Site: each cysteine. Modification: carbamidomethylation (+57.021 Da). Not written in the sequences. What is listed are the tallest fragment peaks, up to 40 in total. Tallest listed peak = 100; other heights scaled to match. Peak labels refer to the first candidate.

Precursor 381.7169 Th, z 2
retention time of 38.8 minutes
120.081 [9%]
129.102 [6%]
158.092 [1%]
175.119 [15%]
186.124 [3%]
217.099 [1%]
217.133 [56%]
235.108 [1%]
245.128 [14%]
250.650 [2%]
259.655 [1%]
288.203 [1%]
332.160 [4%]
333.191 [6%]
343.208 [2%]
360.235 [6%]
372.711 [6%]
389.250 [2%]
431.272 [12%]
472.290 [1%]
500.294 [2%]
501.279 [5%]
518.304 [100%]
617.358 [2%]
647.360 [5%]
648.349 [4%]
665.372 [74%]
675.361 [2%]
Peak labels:
120.081 immonium F
158.092 y1-NH3
175.119 y1
186.124 GK internal
217.099 FS-H2O internal
217.133 a2
235.108 FS internal
245.128 b2
250.650 y5-H2O++
259.655 y5++
332.160 b3
333.191 y6++
343.208 y3-NH3
360.235 y3
372.711 prec-H2O++
431.272 y4
500.294 y5-H2O
501.279 y5-NH3
518.304 y5
647.360 y6-H2O
648.349 y6-NH3
665.372 y6
Candidates, best first:
  PFSAGKR - very high, 99%
Chemical formula: C34H55N11O9 | Monoisotopic mass: 761.4184 Da | Explained intensity: 96% | Precursor neutral mass: 761.419 Da | Stretches of unproven order: G5-K6

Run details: This one is from Homo sapiens. These are HCD spectra.